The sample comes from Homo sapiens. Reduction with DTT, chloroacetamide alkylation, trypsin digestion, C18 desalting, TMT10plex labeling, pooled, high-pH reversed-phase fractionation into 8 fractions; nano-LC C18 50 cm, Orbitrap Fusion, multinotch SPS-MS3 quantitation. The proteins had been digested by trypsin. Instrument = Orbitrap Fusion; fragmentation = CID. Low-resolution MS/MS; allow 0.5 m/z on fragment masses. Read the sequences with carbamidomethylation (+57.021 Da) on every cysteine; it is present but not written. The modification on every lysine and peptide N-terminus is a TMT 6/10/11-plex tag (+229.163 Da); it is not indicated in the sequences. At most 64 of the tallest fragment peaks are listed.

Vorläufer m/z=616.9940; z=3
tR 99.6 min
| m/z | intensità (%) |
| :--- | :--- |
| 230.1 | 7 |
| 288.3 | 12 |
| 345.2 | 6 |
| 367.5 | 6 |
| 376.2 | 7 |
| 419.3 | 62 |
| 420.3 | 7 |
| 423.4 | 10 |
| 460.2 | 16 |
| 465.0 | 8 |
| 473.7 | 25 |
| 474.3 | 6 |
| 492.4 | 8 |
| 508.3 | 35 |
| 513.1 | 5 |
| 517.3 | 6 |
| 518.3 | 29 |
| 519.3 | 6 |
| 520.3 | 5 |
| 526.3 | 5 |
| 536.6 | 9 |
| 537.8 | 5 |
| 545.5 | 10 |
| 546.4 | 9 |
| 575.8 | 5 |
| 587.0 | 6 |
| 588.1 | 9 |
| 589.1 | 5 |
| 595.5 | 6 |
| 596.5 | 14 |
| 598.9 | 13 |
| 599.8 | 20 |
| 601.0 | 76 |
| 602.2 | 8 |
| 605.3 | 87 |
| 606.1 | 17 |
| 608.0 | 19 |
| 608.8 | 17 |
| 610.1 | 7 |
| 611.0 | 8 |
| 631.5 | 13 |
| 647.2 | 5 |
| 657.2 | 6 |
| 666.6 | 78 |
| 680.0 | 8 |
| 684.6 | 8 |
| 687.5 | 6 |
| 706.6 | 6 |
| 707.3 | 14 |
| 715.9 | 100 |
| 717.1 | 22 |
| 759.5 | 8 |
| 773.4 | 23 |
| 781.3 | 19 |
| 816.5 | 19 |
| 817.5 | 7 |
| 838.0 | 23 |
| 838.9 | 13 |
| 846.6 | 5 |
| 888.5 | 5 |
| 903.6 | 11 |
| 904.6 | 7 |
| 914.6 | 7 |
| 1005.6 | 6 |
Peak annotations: 288.3 -> y2 +LR, 419.3 -> y3 +M, 518.3 -> y4 +V, 631.5 -> y5 +L, 759.5 -> y6 +Q, 816.5 -> y7 +G, 903.6 -> y8 +S, 460.2 -> b2 +ET, 423.4 -> b5²⁺ +QEQ, 517.3 -> b7²⁺ +TS, 666.6 -> b10²⁺ +GQL, 715.9 -> b11²⁺ +V, 781.3 -> b12²⁺ +M, 838.0 -> b13²⁺ +L, 508.3 -> b7-H2O²⁺, 601.0 -> b9-H2O²⁺, 420.3 -> y3 13C, 519.3 -> y4 13C, 904.6 -> y8 13C
Peptide call: ETQEQTSGQLVMLR
Posterior probability: 0.99
Formula: C74[13C]4H134N21[15N]O27S; Calculated mass: 1847.9614 Da; Error: -0.7 ppm; Explained intensity: 52%; Cleavages seen: 10 of 13; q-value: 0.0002; Source protein: EF-hand calcium-binding domain-containing protein 4B (CRACR2A, Q9BSW2); Location: 40-53; Species: Homo sapiens; Residues whose order the peaks leave open: E1-T2, Q3-Q5